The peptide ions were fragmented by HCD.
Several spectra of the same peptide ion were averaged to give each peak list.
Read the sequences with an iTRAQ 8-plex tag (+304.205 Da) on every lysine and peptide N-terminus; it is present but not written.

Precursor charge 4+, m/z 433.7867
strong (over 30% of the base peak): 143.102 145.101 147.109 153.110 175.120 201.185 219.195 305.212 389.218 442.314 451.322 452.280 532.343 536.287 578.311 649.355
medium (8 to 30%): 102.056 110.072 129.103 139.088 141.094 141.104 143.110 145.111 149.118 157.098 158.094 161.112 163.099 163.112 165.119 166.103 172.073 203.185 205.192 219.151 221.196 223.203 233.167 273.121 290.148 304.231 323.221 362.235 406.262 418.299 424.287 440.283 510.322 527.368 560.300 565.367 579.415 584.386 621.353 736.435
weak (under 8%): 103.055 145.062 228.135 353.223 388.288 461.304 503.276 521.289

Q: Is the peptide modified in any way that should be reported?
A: No, there is none to report.

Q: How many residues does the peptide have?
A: Residues: 7.

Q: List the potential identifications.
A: FINGLKK (confidence 0.99)

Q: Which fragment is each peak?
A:
| m/z | ion |
|---|---|
| 451.32 | y1 |
| 442.31 | y2(2+) |
| 527.37 | y4(2+) |
| 584.39 | y5(2+) |
| 452.28 | b1 |
| 565.37 | b2 |
| 736.44 | b4 |
| 424.29 | a1 |
| 305.21 | tag ion |